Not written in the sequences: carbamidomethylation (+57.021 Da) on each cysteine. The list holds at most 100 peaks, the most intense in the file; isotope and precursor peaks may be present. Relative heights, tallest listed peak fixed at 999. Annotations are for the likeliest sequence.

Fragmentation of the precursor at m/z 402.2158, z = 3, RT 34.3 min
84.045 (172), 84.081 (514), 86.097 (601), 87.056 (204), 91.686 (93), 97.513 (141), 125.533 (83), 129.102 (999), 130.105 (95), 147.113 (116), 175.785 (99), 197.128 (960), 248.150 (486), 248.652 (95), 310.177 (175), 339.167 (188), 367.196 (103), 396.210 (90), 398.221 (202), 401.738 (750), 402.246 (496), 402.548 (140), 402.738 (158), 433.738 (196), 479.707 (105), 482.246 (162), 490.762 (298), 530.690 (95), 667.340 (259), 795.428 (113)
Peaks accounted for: a1 (84.045), imm. K-NH3 (84.081), imm. L/I (86.097), imm. N (87.056), y1-H2O (129.102), y1-H2O M+1 (130.105), y1 (147.113), a2 (197.128), y4^2 (248.150), y4^2 M+1 (248.652), y2 (310.177), b3 (339.167), parent-H2O^3 (396.210), y7^2 (398.221), y8^2 (433.738), y9-NH3^2 (482.246), y9^2 (490.762), y6 (667.340), y7 (795.428)
Peptide candidates: {"(-17.03)-QLNAKGDGKYK": "very strong"}
Mods: cyclisation to pyroglutamate on the N-terminus; Elemental formula: C53H85N15O17; Calculated monoisotopic mass: 1203.6248 Da; Precursor mass error: +0.6 ppm; Share of listed intensity explained: 72%; Stretches of unproven order: Q1-L2, G6-D7, G8-K9

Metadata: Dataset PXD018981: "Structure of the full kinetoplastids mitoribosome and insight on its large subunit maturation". The study's record names Leishmania tarentolae and Trypanosoma cruzi cruzi. The proteins were cleaved with trypsin. Instrument of acquisition: Q Exactive.